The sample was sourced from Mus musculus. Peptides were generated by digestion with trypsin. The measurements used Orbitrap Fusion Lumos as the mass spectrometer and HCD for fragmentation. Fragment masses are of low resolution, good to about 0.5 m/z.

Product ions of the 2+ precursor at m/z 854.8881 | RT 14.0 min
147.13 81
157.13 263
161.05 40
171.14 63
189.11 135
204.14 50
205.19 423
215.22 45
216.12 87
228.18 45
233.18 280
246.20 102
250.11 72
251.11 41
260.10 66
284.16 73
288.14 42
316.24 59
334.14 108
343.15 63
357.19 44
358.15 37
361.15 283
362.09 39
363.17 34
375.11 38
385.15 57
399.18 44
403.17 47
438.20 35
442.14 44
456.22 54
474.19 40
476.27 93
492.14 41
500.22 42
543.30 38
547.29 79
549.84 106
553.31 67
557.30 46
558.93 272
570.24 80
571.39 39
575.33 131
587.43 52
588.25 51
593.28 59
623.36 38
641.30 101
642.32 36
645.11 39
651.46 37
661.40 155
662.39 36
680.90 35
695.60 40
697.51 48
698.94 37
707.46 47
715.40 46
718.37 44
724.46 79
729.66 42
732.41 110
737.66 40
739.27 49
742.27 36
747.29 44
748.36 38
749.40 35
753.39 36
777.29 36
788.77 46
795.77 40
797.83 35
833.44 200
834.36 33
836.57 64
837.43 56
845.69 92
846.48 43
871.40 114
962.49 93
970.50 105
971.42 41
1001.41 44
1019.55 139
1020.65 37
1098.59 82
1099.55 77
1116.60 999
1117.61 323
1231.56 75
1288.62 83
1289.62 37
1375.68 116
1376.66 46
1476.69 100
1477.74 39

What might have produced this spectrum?
TMTSGDPGETANATEVK
Certainty: 99%
Alternatives: none

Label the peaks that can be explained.
y11 = 1116.60; a2 = 205.19; y11 isotope = 1117.61; b2 = 233.18; y11²⁺ = 558.93; y8 = 833.44; y6 = 661.40; y10 = 1019.55; b6-H2O = 575.33; y14 = 1375.68; y7 = 732.41; b3 = 334.14; y11-H2O²⁺ = 549.84; y2 = 246.20; y15 = 1476.69; y9 = 962.49; y4 = 476.27; parent-H2O²⁺ = 845.69; b2-NH3 = 216.12; y13 = 1288.62; y11-H2O = 1098.59; y1 = 147.13; y5 = 547.29; y12 = 1231.56; b3-H2O = 316.24; b6 = 593.28; b4-H2O = 403.17; y14 isotope = 1376.66; y7-NH3 = 715.40; b2-H2O = 215.22; y2-H2O = 228.18; y10-H2O = 1001.41; y3-H2O = 357.19; b8 = 747.29; y15 isotope = 1477.74; y3 = 375.11; y10 isotope = 1020.65; y13 isotope = 1289.62; y8 isotope = 834.36

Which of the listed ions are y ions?
y1, y2, y3, y4, y5, y6, y7, y8, y9, y10, y11, y12, y13, y14 and y15.

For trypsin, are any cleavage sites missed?
No, none.

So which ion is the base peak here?
The identity of the m/z 1116.60 peak is y11: the last 11 residues (PGETANATEVK), charge 1+.